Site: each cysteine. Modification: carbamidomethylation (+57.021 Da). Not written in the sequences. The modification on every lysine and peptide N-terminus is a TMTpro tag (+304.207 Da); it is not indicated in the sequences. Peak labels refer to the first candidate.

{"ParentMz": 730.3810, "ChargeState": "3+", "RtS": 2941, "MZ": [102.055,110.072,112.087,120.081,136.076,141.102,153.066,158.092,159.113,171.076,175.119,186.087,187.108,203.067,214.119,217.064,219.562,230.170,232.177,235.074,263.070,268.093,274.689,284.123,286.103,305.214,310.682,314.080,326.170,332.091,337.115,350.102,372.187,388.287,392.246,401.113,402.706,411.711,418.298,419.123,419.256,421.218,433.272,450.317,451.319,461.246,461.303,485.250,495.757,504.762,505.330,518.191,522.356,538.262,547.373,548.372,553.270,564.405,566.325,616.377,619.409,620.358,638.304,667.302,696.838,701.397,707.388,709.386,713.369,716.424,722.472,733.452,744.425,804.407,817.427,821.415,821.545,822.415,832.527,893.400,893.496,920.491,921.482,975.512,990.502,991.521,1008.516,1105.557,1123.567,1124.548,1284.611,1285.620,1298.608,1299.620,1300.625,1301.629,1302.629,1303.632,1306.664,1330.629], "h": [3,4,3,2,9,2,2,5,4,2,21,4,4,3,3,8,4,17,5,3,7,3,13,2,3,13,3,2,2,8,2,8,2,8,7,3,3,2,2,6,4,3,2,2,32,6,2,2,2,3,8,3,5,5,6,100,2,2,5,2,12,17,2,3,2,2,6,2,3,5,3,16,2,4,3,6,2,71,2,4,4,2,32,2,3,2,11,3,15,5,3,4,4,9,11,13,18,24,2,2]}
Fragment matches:
158.092 int. NA-CO
159.113 int. VS-CO
186.087 int. NA
187.108 int. VS
203.067 int. DS
214.119 int. VN
217.064 int. M[Oxidation]S-H2O
235.074 int. M[Oxidation]S
263.070 int. DM[Oxidation]
274.689 y2++
305.214 intact tag
332.091 int. SDM[Oxidation]-H2O
350.102 int. SDM[Oxidation]
372.187 int. SVNA
392.246 b1
451.319 y1
505.330 b2
548.372 y2
619.409 y3
620.358 b3
707.388 b4
716.424 y4-NH3
733.452 y4
804.407 b5-H2O
822.415 b5
832.527 y5
921.482 b6
990.502 b7-H2O
1008.516 b7
Peptide candidates:
* SLDSDVSDM[Oxidation]SVNAPK (confidence 99%)
Modified residues: oxidation on M9 | Precursor mass error: +1.5 ppm | Intensity explained: 55% | Bonds covered: 12 of 14 | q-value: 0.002 | Termini: one end was not made by the enzyme

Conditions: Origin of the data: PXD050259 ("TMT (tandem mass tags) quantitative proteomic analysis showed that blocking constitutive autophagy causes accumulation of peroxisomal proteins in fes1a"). Organism: Arabidopsis thaliana. Experimental condition: material: seedlings; medium: MS solid medium. Digested with trypsin. Acquisition: HCD on Q Exactive HF.